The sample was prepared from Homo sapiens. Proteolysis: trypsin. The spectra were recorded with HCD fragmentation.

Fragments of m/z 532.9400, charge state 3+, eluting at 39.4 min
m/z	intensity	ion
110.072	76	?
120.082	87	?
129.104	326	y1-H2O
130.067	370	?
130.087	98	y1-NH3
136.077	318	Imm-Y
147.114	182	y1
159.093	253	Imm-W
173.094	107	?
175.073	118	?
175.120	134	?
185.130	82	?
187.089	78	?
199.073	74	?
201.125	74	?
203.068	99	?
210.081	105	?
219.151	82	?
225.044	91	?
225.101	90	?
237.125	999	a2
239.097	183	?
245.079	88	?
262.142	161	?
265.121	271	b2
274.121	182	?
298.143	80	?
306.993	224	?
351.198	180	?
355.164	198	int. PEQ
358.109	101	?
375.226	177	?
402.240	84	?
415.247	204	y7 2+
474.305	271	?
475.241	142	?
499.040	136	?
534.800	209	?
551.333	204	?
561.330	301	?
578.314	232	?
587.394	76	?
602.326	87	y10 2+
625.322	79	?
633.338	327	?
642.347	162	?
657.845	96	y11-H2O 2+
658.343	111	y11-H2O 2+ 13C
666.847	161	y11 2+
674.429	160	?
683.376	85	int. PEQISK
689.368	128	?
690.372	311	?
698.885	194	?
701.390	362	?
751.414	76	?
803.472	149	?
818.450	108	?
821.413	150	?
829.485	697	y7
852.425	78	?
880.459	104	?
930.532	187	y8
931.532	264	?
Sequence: TYESWTPEQISKK
Match confidence: 90%
Chemical formula: C72H109N17O24
Theoretical neutral mass: 1595.7831 Da
Cleavages seen: 5 of 12
Order not shown by the fragments: T1-Y2, S4-W5, P7-K12